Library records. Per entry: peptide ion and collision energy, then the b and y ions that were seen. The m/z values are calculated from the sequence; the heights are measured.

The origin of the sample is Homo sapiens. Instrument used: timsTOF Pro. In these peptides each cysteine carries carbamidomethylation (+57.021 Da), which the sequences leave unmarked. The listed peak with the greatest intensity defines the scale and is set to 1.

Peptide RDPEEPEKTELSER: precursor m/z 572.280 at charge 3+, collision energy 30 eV
272.135 0.51 <b2+>
314.140 0.57 <b5++>
369.188 0.23 <b3+>
391.194 0.41 <y3+>
431.735 0.26 <y7++>
498.231 0.77 <b4+>
504.278 0.63 <y4+>
544.783 0.38 <y9++>
606.281 0.29 <b10++>
609.304 0.24 <y10++>
627.273 1.00 <b5+>
633.320 0.30 <y5+>
722.352 0.32 <y12++>
724.326 0.36 <b6+>
734.368 0.59 <y6+>
853.369 0.28 <b7+>
862.463 0.13 <y7+>
981.464 0.12 <b8+>
1088.558 0.17 <y9+>

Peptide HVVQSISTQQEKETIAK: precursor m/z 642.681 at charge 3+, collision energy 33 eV
218.150 0.31 <y2+>
237.135 0.49 <b2+>
331.234 0.53 <y3+>
332.692 0.52 <b6++>
336.203 0.60 <b3+>
376.208 0.65 <b7++>
432.282 0.42 <y4+>
464.262 0.80 <b4+>
473.764 0.32 <y8++>
537.793 0.41 <y9++>
551.294 1.00 <b5+>
561.324 0.33 <y5+>
588.317 0.43 <y10++>
619.312 0.52 <b11++>
631.833 0.14 <y11++>
664.378 1.00 <b6+>
688.375 0.40 <y12++>
689.419 0.47 <y6+>
731.891 0.40 <y13++>
747.881 0.61 <b13++>
751.410 0.43 <b7+>
795.920 0.41 <y14++>
798.405 0.45 <b14++>
818.462 0.38 <y7+>
845.455 0.47 <y15++>
852.457 0.07 <b8+>
854.947 0.32 <b15++>
894.989 0.40 <y16++>
946.520 0.36 <y8+>
980.516 0.23 <b9+>
1074.579 0.09 <y9+>
1175.627 0.24 <y10+>
1237.617 0.07 <b11+>
1262.659 0.29 <y11+>
1462.775 0.23 <y13+>

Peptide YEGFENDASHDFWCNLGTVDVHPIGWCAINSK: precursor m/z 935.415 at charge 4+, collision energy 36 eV
293.113 1.00 <b2+>
348.188 0.30 <y3+>
350.135 0.45 <b3+>
497.203 0.35 <b4+>
532.309 0.41 <y5+>
573.292 0.20 <y10++>
626.246 0.14 <b5+>
691.356 0.43 <y12++>
692.340 0.14 <y6+>
706.773 0.33 <b12++>
740.289 0.37 <b6+>
748.869 0.37 <y13++>
798.404 0.16 <y14++>
848.927 0.35 <y15++>
855.316 0.31 <b7+>
877.438 0.54 <y16++>
878.419 0.42 <y7+>
879.828 0.68 <b14++>
933.980 0.08 <y17++>
935.440 0.14 <y8+>
936.850 0.22 <b15++>
991.002 0.27 <y18++>
993.392 0.21 <b16++>
1013.385 0.25 <b9+>
1048.524 0.40 <y9+>
1071.017 0.34 <y19++>
1145.577 0.07 <y10+>
1150.444 0.06 <b10+>
1179.474 0.19 <b20++>
1295.104 0.10 <y22++>
1412.539 0.23 <b12+>

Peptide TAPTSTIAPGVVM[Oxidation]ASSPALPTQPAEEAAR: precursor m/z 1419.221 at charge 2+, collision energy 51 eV
317.193 0.61 <y3+>
458.225 0.66 <b5+>
575.278 0.41 <y5+>
646.315 0.42 <y6+>
672.356 0.95 <b7+>
743.368 0.67 <y7+>
743.393 0.93 <b8+>
840.446 0.78 <b9+>
871.427 0.55 <y8+>
897.468 0.65 <b10+>
972.474 0.47 <y9+>
996.536 0.46 <b11+>
1069.527 1.00 <y10+>
1095.604 0.54 <b12+>
1182.611 0.14 <y11+>
1242.640 0.31 <b13+>
1350.701 0.32 <y13+>
1400.709 0.29 <b15+>
1487.741 0.62 <b16+>

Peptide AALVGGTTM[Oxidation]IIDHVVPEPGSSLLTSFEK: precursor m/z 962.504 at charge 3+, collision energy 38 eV
256.166 0.92 <b3+>
355.234 0.52 <b4+>
412.255 0.83 <b5+>
583.309 0.49 <y11++>
611.304 0.11 <y5+>
696.356 1.00 <y13++>
698.369 0.52 <b14++>
745.891 0.33 <y14++>
747.903 0.67 <b15++>
796.429 0.48 <b16++>
909.477 0.49 <b18++>
924.504 0.23 <y8+>
978.010 0.25 <y18++>
1034.552 0.21 <y19++>
1158.593 0.81 <y21++>
1159.603 0.61 <b12+>
1165.610 0.68 <y11+>
1237.628 0.46 <y23++>
1266.139 0.64 <y24++>
1294.652 0.57 <y12+>
1391.705 0.29 <y13+>

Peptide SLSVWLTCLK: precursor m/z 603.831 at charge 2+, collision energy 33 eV
201.123 0.21 <b2+>
260.197 0.28 <y2+>
288.155 0.32 <b3+>
387.224 0.20 <b4+>
420.228 0.17 <y3+>
521.275 1.00 <y4+>
573.303 0.04 <b5+>
634.359 0.54 <y5+>
686.387 0.19 <b6+>
820.439 0.43 <y6+>
919.507 0.21 <y7+>
1006.539 0.41 <y8+>

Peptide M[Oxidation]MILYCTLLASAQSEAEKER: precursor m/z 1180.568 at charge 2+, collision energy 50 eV
279.083 0.53 <b2+>
304.162 0.83 <y2+>
392.167 0.46 <b3+>
432.257 1.00 <y3+>
505.251 0.41 <b4+>
561.299 0.85 <y4+>
632.336 0.44 <y5+>
668.315 0.36 <b5+>
761.379 0.33 <y6+>
828.345 0.29 <b6+>
848.411 0.41 <y7+>
929.393 0.26 <b7+>
1042.477 0.55 <b8+>
1047.506 0.48 <y9+>
1134.539 0.23 <y10+>
1226.598 0.29 <b10+>
1318.660 0.81 <y12+>

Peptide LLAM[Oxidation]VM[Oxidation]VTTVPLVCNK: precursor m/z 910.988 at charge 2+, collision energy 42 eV
261.156 0.78 <y2+>
421.186 1.00 <y3+>
445.248 0.24 <b4+>
544.316 0.32 <b5+>
691.352 0.42 <b6+>
730.392 1.00 <y6+>
891.468 0.60 <b8+>
930.508 0.46 <y8+>
1031.555 0.50 <y9+>
1130.624 0.11 <y10+>
1277.659 0.29 <y11+>
1376.728 0.23 <y12+>

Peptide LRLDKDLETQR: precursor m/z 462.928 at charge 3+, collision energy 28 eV
303.178 0.87 <y2+>
371.216 0.58 <b6++>
383.277 0.51 <b3+>
404.225 0.62 <y3+>
445.241 0.08 <y7++>
498.303 0.50 <b4+>
533.268 0.58 <y4+>
559.296 0.28 <y9++>
626.398 0.58 <b5+>
637.347 0.17 <y10++>
646.352 0.66 <y5+>
741.425 1.00 <b6+>
761.379 0.39 <y6+>
889.474 0.19 <y7+>

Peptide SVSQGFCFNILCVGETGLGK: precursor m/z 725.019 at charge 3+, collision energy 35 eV
317.218 0.51 <y3+>
374.240 0.22 <y4+>
460.729 0.39 <y9++>
517.271 0.26 <y10++>
604.330 0.40 <y6+>
661.352 1.00 <y7+>
704.369 0.13 <y13++>
760.420 0.46 <y8+>
766.319 0.41 <b7+>
920.451 0.36 <y9+>
1027.430 0.28 <b9+>
1033.535 0.18 <y10+>
1043.508 0.07 <y19++>
1140.514 0.17 <b10+>
1146.619 0.23 <y11+>

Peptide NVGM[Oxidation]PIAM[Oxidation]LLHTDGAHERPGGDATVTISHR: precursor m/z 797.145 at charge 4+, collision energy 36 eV
214.119 0.24 <b2+>
271.140 0.34 <b3+>
418.175 0.87 <b4+>
613.342 0.08 <y5+>
699.349 0.47 <b7+>
712.410 0.39 <y6+>
748.384 0.76 <y14++>
813.458 0.17 <y7+>
845.906 0.53 <b16++>
880.943 0.44 <y17++>
884.495 0.43 <y8+>
938.456 0.66 <y18++>
959.469 0.54 <b9+>
988.980 0.25 <y19++>
999.522 0.20 <y9+>
1057.510 1.00 <y20++>
1094.025 0.47 <b21++>
1114.052 0.52 <y21++>
1170.594 0.51 <y22++>
1279.630 0.47 <y24++>

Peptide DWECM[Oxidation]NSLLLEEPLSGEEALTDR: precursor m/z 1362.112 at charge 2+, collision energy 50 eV
290.146 0.80 <y2+>
391.194 1.00 <y3+>
504.278 0.49 <y4+>
575.315 0.15 <y5+>
591.187 0.75 <b4+>
704.357 0.32 <y6+>
738.222 0.46 <b5+>
833.400 0.32 <y7+>
890.421 0.98 <y8+>
939.297 0.37 <b7+>
977.453 0.56 <y9+>
1052.381 0.65 <b8+>
1090.537 0.68 <y10+>
1165.465 0.25 <b9+>
1187.590 0.25 <y11+>
1278.549 0.51 <b10+>
1316.633 0.46 <y12+>
1407.592 0.42 <b11+>
1445.675 0.56 <y13+>
1536.635 0.42 <b12+>
1671.844 0.28 <y15+>

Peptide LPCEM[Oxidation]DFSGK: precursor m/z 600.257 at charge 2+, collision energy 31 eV
291.166 0.30 <y3+>
438.235 0.88 <y4+>
500.217 0.45 <b4+>
553.262 0.23 <y5+>
647.253 1.00 <b5+>
700.297 0.37 <y6+>
762.280 0.50 <b6+>
829.340 0.09 <y7+>
909.348 0.49 <b7+>
989.370 0.20 <y8+>
1053.402 0.51 <b9+>
1086.423 0.26 <y9+>